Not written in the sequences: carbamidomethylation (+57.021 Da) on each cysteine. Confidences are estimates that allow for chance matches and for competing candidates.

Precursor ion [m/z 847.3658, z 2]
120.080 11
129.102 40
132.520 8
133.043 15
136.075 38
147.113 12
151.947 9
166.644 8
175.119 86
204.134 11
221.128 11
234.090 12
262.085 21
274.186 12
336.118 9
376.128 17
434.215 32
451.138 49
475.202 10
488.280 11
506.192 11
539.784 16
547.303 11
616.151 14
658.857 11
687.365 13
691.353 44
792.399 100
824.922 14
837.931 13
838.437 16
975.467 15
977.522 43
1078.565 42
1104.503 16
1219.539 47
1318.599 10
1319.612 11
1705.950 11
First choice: CTNVDECQAQAELR
Est. probability: 99%
Alternatives: none found
Elemental formula: C65H108N22O27S2 | Mass error: -1.5 ppm | Intensity explained: 32% | Backbone bonds with an ion: 8 of 13 | From protein: Uncharacterized protein (PTTT1_LOCUS14880, A0A8J9S2L5) | Precursor neutral mass: 1692.717 Da | Order not shown by the fragments: C1-T2, C7-Q8, A9-Q10, A11-L13
Fragment matches:
120.080 11 unassigned
129.102 40 unassigned
132.520 8 unassigned
133.043 15 a1+
136.075 38 unassigned
147.113 12 unassigned
151.947 9 unassigned
166.644 8 unassigned
175.119 86 y1+
204.134 11 unassigned
221.128 11 unassigned
234.090 12 a2+
262.085 21 b2+
274.186 12 unassigned
336.118 9 unassigned
376.128 17 b3+
434.215 32 unassigned
451.138 49 unassigned
475.202 10 b4+
488.280 11 y4+
506.192 11 unassigned
539.784 16 unassigned
547.303 11 unassigned
616.151 14 unassigned
658.857 11 unassigned
687.365 13 y6+
691.353 44 unassigned
792.399 100 unassigned
824.922 14 unassigned
837.931 13 unassigned
838.437 16 unassigned
975.467 15 y8+
977.522 43 unassigned
1078.565 42 unassigned
1104.503 16 y9+
1219.539 47 y10+
1318.599 10 y11+
1319.612 11 y11+ isotope
1705.950 11 unassigned

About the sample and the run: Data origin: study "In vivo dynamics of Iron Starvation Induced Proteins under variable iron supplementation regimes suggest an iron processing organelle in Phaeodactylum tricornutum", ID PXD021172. The origin of the sample is Phaeodactylum tricornutum. Sample conditions: material: cells. Proteins were proteolysed with trypsin. Instrument used: Q Exactive Plus.